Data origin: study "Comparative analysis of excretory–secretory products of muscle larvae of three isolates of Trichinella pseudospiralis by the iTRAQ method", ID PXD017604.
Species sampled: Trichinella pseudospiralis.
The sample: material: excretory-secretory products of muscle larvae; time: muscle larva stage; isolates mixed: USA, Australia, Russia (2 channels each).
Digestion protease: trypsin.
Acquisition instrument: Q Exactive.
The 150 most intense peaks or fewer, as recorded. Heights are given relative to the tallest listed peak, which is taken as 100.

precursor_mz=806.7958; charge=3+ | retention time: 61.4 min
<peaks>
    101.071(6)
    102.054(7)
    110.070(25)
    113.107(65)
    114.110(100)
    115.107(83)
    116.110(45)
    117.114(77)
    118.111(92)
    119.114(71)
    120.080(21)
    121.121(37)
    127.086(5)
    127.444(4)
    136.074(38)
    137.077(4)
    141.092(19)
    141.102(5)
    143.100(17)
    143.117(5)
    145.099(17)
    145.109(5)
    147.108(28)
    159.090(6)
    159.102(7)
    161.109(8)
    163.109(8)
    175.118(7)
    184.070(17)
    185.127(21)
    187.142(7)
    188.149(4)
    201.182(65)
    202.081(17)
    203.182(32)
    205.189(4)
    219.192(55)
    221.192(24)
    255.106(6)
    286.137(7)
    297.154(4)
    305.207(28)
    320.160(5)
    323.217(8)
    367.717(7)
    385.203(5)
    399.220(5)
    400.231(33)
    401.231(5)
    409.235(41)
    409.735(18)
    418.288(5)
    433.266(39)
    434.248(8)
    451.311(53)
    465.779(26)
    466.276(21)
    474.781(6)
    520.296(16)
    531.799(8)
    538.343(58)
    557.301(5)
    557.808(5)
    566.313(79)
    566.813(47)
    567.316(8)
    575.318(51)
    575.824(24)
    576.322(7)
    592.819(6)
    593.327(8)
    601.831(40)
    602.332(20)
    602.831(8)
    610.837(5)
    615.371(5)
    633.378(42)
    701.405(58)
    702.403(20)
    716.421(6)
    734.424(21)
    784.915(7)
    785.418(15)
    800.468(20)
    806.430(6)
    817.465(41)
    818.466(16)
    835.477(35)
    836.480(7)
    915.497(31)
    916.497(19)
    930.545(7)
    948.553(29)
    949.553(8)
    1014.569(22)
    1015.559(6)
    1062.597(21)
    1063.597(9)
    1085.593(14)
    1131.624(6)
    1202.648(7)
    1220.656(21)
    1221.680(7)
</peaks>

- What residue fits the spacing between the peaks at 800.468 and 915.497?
  Gap of 115.029 observed, consistent with residue mass 115.027 for aspartate (D).

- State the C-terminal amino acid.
  The residue is lysine (K).

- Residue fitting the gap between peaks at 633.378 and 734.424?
  The interval measures 101.046 and matches threonine (T), residue mass 101.048.

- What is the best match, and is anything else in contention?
  (+304.21)-QSITTINSALAVDVYSK(+304.21) [very strong, 99%]

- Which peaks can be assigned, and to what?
  Imm-Q: 101.07
reporter: 113.11
reporter: 114.11
reporter: 115.11
reporter: 116.11
reporter: 117.11
reporter: 118.11
reporter: 119.11
reporter: 121.12
Imm-Y: 136.07
Imm-Y isotope: 137.08
int. NS-H2O: 184.07
int. AL: 185.13
int. NS: 202.08
int. AVD: 286.14
whole tag: 305.21
int. AVDV: 385.20
int. LAVD: 399.22
b1: 433.27
y1: 451.31
b2: 520.30
y2: 538.34
b3-H2O: 615.37
b3: 633.38
y3: 701.41
y3 isotope: 702.40
b4-H2O: 716.42
b4: 734.42
y4: 800.47
b5-H2O: 817.47
b5-H2O isotope: 818.47
b5: 835.48
b5 isotope: 836.48
y5: 915.50
y5 isotope: 916.50
b6-H2O: 930.55
b6: 948.55
b6 isotope: 949.55
y6: 1014.57
b7: 1062.60
b7 isotope: 1063.60
y7: 1085.59
b8-H2O: 1131.62
b9-H2O: 1202.65
b9: 1220.66

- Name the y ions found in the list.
  y1, y2, y3, y4, y5, y6 and y7.

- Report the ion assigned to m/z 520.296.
  At m/z 520.296: b2, corresponding to the first 2 residues (QS), charge 1+.

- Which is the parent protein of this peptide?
  Deoxyribonuclease-2-alpha (DNASE2, A0A0V1G3D7), residues 516 to 532 (not unique: other genes encoding it, 1).